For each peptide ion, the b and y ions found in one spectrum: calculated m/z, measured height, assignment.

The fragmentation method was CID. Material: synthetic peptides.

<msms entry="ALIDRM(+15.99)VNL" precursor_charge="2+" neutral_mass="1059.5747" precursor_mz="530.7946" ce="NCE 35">
<Mz>185.128 246.145 285.174 298.213 345.213 382.192 413.239 438.734 465.247 492.249 495.276 569.341 648.350 716.376 763.377 815.444 876.461 929.487 989.545</Mz>
<height>15 37 1 9 4 1 7 70 100 3 4 5 9 12 40 99 40 13 1</height>
<assignment>"b2" "y2" "b5 2+" "b3" "y3" "y6 2+" "b4" "y7 2+" "b8 2+" "y4" "y8 2+" "b5" "y5" "b6" "y6" "b7" "y7" "b8" "y8"</assignment>
</msms>

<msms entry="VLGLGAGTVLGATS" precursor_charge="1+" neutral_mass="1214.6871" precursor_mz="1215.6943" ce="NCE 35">
<Mz>383.265 440.287 448.240 511.324 547.309 568.345 648.356 669.393 705.378 768.461 776.415 833.436 881.545 938.567 946.520 1003.542 1009.604 1110.652 1116.626</Mz>
<height>1 2 3 6 3 3 6 19 20 54 12 41 58 24 17 64 100 75 3</height>
<assignment>"b4" "b5" "y5" "b6" "y6" "b7" "y7" "b8" "y8" "b9" "y9" "y10" "b10" "b11" "y11" "y12" "b12" "b13" "y13"</assignment>
</msms>

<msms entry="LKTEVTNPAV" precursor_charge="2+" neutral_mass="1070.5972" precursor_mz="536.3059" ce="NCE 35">
<Mz>189.123 242.186 286.176 343.234 393.721 400.219 442.248 472.277 477.766 479.764 501.267 571.345 600.335 672.393 729.378 786.436 830.425 883.488 954.525 958.520</Mz>
<height>1 5 37 1 1 27 12 8 100 1 29 40 8 29 1 40 11 1 13 1</height>
<assignment>"y2" "b2" "y3" "b3" "b7 2+" "y4" "b8 2+" "b4" "b9 2+" "y9 2+" "y5" "b5" "y6" "b6" "y7" "b7" "y8" "b8" "b9" "y9"</assignment>
</msms>

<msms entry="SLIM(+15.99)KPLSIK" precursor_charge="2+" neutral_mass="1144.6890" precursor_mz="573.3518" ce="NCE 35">
<Mz>201.123 260.197 279.186 314.207 343.234 343.699 347.229 400.241 416.752 443.757 460.313 461.243 473.294 500.299 529.836 557.366 589.338 685.461 686.391 799.475 832.496 886.507 945.580 999.591</Mz>
<height>12 4 1 10 1 1 6 1 17 2 2 10 100 1 12 41 2 32 13 8 46 6 21 16</height>
<assignment>"b2" "y2" "y5 2+" "b3" "y6 2+" "b6 2+" "y3" "b7 2+" "y7 2+" "b8 2+" "y4" "b4" "y8 2+" "b9 2+" "y9 2+" "y5" "b5" "y6" "b6" "b7" "y7" "b8" "y8" "b9"</assignment>
</msms>

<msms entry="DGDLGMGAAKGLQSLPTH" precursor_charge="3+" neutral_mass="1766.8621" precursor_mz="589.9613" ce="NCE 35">
<Mz>173.056 177.592 234.134 257.124 277.650 288.083 341.680 354.177 398.222 401.167 458.188 458.713 467.261 487.224 490.780 526.298 543.766 554.293 589.229 590.328 607.795 646.250 655.848 682.352 684.359 717.287 756.380 788.324 795.436 798.414 852.457 916.419 973.441 980.552 1051.589 1086.525 1122.627 1179.648 1214.583 1301.615 1310.688 1414.699 1480.794</Mz>
<height>1 1 1 2 1 15 2 13 1 8 9 9 5 3 5 9 6 22 1 1 12 5 29 12 100 5 2 3 2 8 6 1 1 1 1 2 1 1 1 1 1 1 1</height>
<assignment>"b2" "y3 2+" "y4 2+" "y2" "y5 2+" "b3" "y6 2+" "y3" "y7 2+" "b4" "b5" "b10 2+" "y4" "b11 2+" "y9 2+" "y10 2+" "b12 2+" "y5" "b6" "y12 2+" "b13 2+" "b7" "y13 2+" "y6" "y14 2+" "b8" "b16 2+" "b9" "y7" "y16 2+" "y8" "b10" "b11" "y9" "y10" "b12" "y11" "y12" "b13" "b14" "y13" "b15" "y15"</assignment>
</msms>

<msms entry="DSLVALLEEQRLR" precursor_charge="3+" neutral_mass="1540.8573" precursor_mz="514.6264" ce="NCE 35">
<Mz>175.119 203.066 222.656 288.203 316.150 351.206 415.219 415.728 444.304 472.270 486.256 528.812 564.330 572.363 599.340 613.864 627.838 670.406 684.380 701.405 712.424 713.922 830.448 841.467 943.532 970.509 1254.669</Mz>
<height>4 6 1 3 9 3 22 22 2 18 39 21 92 1 3 100 1 49 6 30 1 2 1 1 1 1 1</height>
<assignment>"y1" "b2" "y3 2+" "y2" "b3" "y5 2+" "b4" "y6 2+" "y3" "y7 2+" "b5" "y8 2+" "y9 2+" "y4" "b6" "y10 2+" "b11 2+" "y11 2+" "b12 2+" "y5" "b7" "y12 2+" "y6" "b8" "y7" "b9" "b11"</assignment>
</msms>

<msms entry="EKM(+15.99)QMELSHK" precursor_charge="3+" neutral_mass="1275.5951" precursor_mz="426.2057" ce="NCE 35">
<Mz>147.113 186.106 242.648 258.145 267.123 284.172 307.169 332.643 371.204 397.165 405.180 453.707 484.288 497.223 510.236 533.239 565.752 574.284 613.330 664.279 744.371 793.322 906.406</Mz>
<height>9 4 30 4 4 4 2 4 56 13 43 5 37 1 100 1 35 12 20 1 1 1 1</height>
<assignment>"y1" "y3 2+" "y4 2+" "b2" "b4 2+" "y2" "y5 2+" "b5 2+" "y3" "b6 2+" "b3" "b7 2+" "y4" "b8 2+" "y8 2+" "b4" "b9 2+" "y9 2+" "y5" "b5" "y6" "b6" "b7"</assignment>
</msms>

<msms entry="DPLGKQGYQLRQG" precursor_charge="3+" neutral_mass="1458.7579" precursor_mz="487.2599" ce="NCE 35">
<Mz>204.098 213.087 237.145 256.147 301.174 320.177 326.171 348.687 360.199 383.193 411.217 430.219 473.283 475.246 494.248 511.287 539.294 550.790 567.804 601.342 624.346 628.841 639.346 672.873 692.870 696.367 764.405 821.426 859.431 949.485 987.489 1100.573</Mz>
<height>1 8 1 1 3 1 21 1 9 5 4 10 26 8 4 1 6 3 100 22 44 4 1 2 2 2 1 2 3 1 1 1</height>
<assignment>"y2" "b2" "y4 2+" "b5 2+" "y5 2+" "b6 2+" "b3" "b7 2+" "y3" "b4" "y7 2+" "b8 2+" "y4" "y8 2+" "b9 2+" "b5" "y9 2+" "b10 2+" "y10 2+" "y5" "y11 2+" "b11 2+" "b6" "y12 2+" "b12 2+" "b7" "y6" "y7" "b8" "y8" "b9" "b10"</assignment>
</msms>

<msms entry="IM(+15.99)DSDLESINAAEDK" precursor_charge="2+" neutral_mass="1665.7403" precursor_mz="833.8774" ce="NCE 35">
<Mz>261.127 262.140 376.154 391.182 424.211 462.219 463.186 533.257 545.275 578.213 646.304 647.299 691.297 760.384 777.335 820.339 847.416 907.371 976.458 1020.455 1089.542 1134.498 1204.569 1205.535 1276.573 1291.601 1405.615 1406.628 1520.642 1553.664</Mz>
<height>5 8 9 11 1 24 8 19 1 25 4 82 20 29 17 32 100 10 76 21 44 9 24 26 10 19 8 72 6 1</height>
<assignment>"b2" "y2" "b3" "y3" "y8 2+" "y4" "b4" "y5" "y10 2+" "b5" "y12 2+" "y6" "b6" "y7" "y14 2+" "b7" "y8" "b8" "y9" "b9" "y10" "b10" "y11" "b11" "b12" "y12" "b13" "y13" "b14" "y14"</assignment>
</msms>

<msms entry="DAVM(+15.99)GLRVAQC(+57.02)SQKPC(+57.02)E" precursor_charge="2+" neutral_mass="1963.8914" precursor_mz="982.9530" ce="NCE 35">
<Mz>286.140 308.091 405.144 433.175 465.247 490.197 529.277 533.239 554.232 603.281 609.292 652.808 661.297 716.837 738.358 748.329 759.382 766.869 780.885 829.411 840.387 858.450 889.921 908.360 909.426 925.440 929.487 1036.419 1057.546 1107.456 1206.524 1217.577 1304.609 1362.625 1432.667 1475.709 1532.731 1560.762 1657.815 1679.766 1817.846</Mz>
<height>1 7 75 1 1 2 2 20 1 3 5 3 5 3 6 14 12 7 4 13 8 16 9 19 19 65 46 6 35 7 7 20 12 5 41 1 3 100 1 1 1</height>
<assignment>"b3" "y2" "y3" "b4" "b9 2+" "b5" "b10 2+" "y4" "y9 2+" "b6" "b11 2+" "b12 2+" "y5" "b13 2+" "y12 2+" "y6" "b7" "y13 2+" "b14 2+" "b15 2+" "y14 2+" "b8" "y15 2+" "y7" "b16 2+" "y16 2+" "b9" "y8" "b10" "y9" "y10" "b11" "b12" "y11" "b13" "y12" "y13" "b14" "b15" "y14" "b16"</assignment>
</msms>

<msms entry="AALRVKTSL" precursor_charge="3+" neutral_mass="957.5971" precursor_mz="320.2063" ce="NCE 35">
<Mz>132.102 143.081 206.637 219.134 256.166 256.171 274.176 320.219 352.227 370.742 408.769 412.267 414.259 444.287 448.277 511.335 547.345 639.430 703.446</Mz>
<height>1 9 1 1 1 1 1 1 2 1 100 1 5 33 1 1 1 1 1</height>
<assignment>"y1" "b2" "b4 2+" "y2" "b3" "b5 2+" "y5 2+" "b6 2+" "y6 2+" "b7 2+" "y7 2+" "b4" "b8 2+" "y8 2+" "y4" "b5" "y5" "b6" "y6"</assignment>
</msms>

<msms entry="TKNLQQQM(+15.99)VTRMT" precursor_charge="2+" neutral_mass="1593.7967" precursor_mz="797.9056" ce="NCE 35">
<Mz>230.150 251.106 344.193 357.201 377.683 407.207 421.230 457.277 505.742 508.255 544.282 585.336 607.323 626.313 672.856 683.334 713.394 738.377 747.382 754.359 841.453 882.417 988.488 1010.476 1087.556 1138.534 1188.604 1251.618 1344.705 1365.661</Mz>
<height>3 1 8 2 1 18 1 12 2 29 1 12 28 3 62 5 12 100 25 29 8 28 9 38 18 29 15 20 1 42</height>
<assignment>"b2" "y2" "b3" "b6 2+" "y6 2+" "y3" "b7 2+" "b4" "y8 2+" "y4" "b9 2+" "b5" "y5" "y10 2+" "b11 2+" "y11 2+" "b6" "b12 2+" "y12 2+" "y6" "b7" "y7" "b8" "y8" "b9" "y9" "b10" "y10" "b11" "y11"</assignment>
</msms>

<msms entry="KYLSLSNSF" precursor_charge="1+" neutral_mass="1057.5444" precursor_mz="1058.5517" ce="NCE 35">
<Mz>367.161 405.250 454.193 492.282 567.277 605.366 654.309 692.398 767.393 806.441 893.473 930.457</Mz>
<height>6 12 6 12 13 64 17 42 20 48 100 16</height>
<assignment>"y3" "b3" "y4" "b4" "y5" "b5" "y6" "b6" "y7" "b7" "b8" "y8"</assignment>
</msms>